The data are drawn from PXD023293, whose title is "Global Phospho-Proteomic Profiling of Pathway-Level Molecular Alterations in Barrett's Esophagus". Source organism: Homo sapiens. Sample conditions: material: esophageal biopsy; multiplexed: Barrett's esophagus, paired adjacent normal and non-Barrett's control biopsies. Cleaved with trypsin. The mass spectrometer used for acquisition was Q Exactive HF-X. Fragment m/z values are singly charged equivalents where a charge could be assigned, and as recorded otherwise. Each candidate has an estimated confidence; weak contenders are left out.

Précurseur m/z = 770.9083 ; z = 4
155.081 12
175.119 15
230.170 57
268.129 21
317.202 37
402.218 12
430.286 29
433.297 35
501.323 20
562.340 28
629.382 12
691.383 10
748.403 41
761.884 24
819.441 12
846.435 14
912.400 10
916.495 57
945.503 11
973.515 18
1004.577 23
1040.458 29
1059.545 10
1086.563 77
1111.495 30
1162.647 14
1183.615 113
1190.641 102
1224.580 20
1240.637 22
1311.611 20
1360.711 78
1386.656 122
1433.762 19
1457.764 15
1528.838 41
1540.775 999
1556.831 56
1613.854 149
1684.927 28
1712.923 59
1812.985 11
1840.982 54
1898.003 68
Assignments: none made
Best match: not identified
Observed mass: 3079.604 Da